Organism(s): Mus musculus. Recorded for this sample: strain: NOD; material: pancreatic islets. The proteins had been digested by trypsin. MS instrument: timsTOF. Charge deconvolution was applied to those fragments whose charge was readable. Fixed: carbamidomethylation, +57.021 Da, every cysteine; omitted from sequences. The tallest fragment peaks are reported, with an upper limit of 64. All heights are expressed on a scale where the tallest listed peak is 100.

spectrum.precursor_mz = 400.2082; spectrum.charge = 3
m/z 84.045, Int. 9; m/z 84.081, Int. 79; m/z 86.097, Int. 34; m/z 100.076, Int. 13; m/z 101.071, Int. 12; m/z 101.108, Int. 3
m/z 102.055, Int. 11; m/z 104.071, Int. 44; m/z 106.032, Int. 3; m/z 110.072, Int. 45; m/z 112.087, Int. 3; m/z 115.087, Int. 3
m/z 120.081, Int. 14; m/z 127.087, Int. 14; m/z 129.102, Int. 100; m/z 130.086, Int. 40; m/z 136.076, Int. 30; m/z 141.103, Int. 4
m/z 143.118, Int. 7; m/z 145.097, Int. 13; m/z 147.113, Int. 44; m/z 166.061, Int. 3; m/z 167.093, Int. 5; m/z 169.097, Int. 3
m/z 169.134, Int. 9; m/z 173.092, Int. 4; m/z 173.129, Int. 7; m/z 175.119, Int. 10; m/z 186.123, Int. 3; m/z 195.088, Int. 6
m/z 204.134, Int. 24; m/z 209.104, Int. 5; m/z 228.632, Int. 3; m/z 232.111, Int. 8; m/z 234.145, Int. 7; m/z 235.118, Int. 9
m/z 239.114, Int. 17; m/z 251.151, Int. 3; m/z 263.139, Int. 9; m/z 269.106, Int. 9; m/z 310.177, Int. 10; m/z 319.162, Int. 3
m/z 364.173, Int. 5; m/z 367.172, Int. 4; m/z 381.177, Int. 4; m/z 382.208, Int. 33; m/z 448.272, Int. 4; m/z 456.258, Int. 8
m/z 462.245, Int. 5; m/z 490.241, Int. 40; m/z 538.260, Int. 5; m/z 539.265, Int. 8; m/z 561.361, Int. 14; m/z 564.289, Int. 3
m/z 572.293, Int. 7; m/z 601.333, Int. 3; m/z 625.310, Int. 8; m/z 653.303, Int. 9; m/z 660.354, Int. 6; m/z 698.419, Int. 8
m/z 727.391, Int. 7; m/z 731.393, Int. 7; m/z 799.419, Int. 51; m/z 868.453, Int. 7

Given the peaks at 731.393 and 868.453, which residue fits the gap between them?
With a residue mass of 137.059, histidine (H) matches the gap of 137.060.

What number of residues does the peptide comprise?
The peptide is 12 residues long.

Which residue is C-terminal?
Lysine, symbol K.

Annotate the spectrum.
147.113 = y1+ | 204.134 = y2+ | 319.162 = y3+ | 660.354 = y6+ | 731.393 = y7+ | 868.453 = y8+ | 564.289 = y11++ | 173.092 = b2+ | 129.102 = y1-H2O+ | 130.086 = y1-NH3+ | 186.123 = y2-H2O+ | 145.097 = a2+ | 367.172 = internal GTHA | 84.045 = E-H2O immonium | 84.081 = K-NH3 immonium | 86.097 = L/I immonium | 101.108 = K immonium | 102.055 = E immonium | 110.072 = H immonium

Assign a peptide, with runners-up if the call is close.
{"ATGTHALVEDGK": "very strong, 99%"}

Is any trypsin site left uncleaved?
None present.

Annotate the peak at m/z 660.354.
The ion y6+ gives the peak at m/z 660.354; it corresponds to the last 6 residues (LVEDGK), charge 1+.